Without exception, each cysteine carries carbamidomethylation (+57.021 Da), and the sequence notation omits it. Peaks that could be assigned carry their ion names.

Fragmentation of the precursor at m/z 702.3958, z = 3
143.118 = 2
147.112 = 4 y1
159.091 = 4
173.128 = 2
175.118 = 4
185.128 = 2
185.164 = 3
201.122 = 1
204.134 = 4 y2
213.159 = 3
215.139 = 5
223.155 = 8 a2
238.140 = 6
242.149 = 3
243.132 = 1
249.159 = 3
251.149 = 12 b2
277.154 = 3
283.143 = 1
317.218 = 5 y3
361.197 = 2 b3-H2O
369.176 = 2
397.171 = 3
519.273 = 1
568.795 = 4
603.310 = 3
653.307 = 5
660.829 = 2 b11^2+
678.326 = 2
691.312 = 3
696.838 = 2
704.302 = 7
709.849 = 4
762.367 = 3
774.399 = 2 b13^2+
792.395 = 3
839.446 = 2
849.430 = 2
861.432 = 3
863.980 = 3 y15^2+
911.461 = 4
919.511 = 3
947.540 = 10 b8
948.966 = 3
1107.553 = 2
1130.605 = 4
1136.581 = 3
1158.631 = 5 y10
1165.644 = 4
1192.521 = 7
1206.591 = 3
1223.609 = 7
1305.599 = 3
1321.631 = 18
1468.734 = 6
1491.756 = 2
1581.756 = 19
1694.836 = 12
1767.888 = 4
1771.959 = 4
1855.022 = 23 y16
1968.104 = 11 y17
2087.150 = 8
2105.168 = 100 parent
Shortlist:
  HLQLAIRN[Deamidated]DEELNKLLGK (90%)
Error: +0.7 ppm; Cleavages seen: 9 of 17; Precursor neutral mass: 2104.166 Da; Stretches of unproven order: L4-N8, D9-E11, L12-N13, K14-L15

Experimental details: Derived from Homo sapiens. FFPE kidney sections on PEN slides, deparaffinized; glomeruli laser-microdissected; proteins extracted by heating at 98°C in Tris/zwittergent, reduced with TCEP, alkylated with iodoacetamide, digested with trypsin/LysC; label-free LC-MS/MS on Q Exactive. Sample conditions: material: kidney glomeruli (laser-microdissected, FFPE biopsy); clinical group: membranous nephropathy. The protease here was trypsin. The mass spectrometer used for acquisition was Q Exactive.